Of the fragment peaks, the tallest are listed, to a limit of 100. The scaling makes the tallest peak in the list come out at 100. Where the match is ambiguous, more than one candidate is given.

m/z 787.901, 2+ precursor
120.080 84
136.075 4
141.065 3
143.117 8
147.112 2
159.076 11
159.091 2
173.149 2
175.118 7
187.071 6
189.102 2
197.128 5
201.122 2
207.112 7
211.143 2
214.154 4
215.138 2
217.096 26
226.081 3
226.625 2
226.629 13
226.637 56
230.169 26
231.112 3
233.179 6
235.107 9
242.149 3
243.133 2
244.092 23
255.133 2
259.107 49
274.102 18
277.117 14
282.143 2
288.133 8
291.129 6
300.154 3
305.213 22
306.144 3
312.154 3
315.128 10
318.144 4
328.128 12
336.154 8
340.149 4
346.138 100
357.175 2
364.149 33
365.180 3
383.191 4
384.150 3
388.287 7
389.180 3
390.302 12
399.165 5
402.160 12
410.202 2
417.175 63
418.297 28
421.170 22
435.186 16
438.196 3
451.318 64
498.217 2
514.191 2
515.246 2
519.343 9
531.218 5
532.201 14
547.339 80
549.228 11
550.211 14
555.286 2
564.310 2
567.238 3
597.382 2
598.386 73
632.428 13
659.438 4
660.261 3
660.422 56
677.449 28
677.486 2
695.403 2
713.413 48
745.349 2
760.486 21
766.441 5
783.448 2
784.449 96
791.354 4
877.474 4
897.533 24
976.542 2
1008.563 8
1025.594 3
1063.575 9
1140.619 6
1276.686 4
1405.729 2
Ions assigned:
* 120.080 = imm F
* 141.065 = SA-H2O internal
* 159.076 = SA internal
* 187.071 = AD internal
* 207.112 = FS-CO internal
* 214.154 = QI-CO internal
* 217.096 = FS-H2O internal
* 235.107 = FS internal
* 242.149 = QI internal
* 244.092 = DQ internal
* 259.107 = b2-H2O
* 274.102 = SAD internal
* 277.117 = b2
* 288.133 = FSA-H2O internal
* 300.154 = IAD internal
* 305.213 = cleaved tag
* 306.144 = FSA internal
* 315.128 = ADQ internal
* 336.154 = a3
* 346.138 = b3-H2O
* 357.175 = DQI internal
* 364.149 = b3
* 402.160 = SADQ internal
* 417.175 = b4-H2O
* 421.170 = FSAD internal
* 435.186 = b4
* 451.318 = y1
* 532.201 = b5-H2O
* 550.211 = b5
* 598.386 = y2
* 660.261 = b6-H2O
* 695.403 = y3-H2O
* 713.413 = y3
* 766.441 = y4-H2O
* 784.449 = y4
* 791.354 = b7
* 897.533 = y5
* 1008.563 = y6-NH3
* 1025.594 = y6
* 1140.619 = y7
Peptide matches:
  [+42.0106]-SFSADQIADFK[+304.2071]	high, 99%
Mods: acetylation on the N-terminus and a TMTpro tag on K11; Chemical formula: C65[13C]7H108N14[15N]2O23; Share of listed intensity explained: 64%; Bonds covered: 9 of 10; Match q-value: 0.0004; Precursor neutral mass: 1573.787 Da; Stretches of unproven order: S1-F2

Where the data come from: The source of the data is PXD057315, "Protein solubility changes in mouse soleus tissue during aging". Origin (species): Mus musculus. Tissue fractions run on short gels, in-gel trypsin digestion, 18-plex TMT labelling, basic pH reverse phase fractionation, nano C18 LC-MS/MS (90 min gradient) on Orbitrap Exploris 480, data-dependent HCD. The sample: run type: fraction series; material: soleus muscle; fraction: 54. Cleavage enzyme: trypsin. Acquired on Orbitrap Exploris 480 with HCD.